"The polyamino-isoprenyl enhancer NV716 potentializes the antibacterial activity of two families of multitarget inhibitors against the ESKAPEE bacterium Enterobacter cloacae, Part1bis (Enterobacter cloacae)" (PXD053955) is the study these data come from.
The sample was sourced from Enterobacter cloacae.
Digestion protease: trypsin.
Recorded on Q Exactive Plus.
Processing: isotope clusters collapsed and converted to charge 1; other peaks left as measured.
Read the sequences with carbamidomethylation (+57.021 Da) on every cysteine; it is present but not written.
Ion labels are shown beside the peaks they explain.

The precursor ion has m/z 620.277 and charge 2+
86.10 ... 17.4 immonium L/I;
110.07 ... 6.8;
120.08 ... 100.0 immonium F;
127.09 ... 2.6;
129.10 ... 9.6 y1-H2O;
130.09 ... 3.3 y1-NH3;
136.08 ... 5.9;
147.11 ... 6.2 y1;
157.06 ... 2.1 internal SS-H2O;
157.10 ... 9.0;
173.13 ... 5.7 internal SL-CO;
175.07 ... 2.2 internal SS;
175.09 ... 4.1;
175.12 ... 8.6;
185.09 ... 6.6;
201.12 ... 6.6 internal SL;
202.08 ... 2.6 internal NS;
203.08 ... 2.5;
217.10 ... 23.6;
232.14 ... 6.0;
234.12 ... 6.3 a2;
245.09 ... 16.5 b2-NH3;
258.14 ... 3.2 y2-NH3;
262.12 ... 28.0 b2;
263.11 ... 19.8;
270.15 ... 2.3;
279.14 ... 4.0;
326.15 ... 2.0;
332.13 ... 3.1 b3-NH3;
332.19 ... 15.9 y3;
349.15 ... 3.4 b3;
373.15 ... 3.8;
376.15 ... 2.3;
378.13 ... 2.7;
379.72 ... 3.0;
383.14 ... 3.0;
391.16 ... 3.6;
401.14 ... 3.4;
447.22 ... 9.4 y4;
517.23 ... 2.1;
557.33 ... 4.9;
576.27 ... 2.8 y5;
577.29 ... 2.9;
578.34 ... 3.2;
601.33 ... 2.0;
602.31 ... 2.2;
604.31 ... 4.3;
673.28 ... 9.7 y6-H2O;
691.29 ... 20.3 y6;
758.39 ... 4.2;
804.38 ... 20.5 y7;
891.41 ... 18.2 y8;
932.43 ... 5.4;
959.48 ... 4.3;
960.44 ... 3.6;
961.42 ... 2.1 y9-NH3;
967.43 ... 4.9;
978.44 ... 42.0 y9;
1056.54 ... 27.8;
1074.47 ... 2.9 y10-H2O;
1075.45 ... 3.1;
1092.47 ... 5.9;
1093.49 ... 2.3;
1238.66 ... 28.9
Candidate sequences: {"FNSSLS[+27.9949]EDGQK": 0.90}
Formula: C51H78N14O22
Monoisotopic mass: 1238.5415 Da
Explained intensity: 60%
Bond coverage: 8 of 10
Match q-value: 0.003
Neutral mass: 1238.539 Da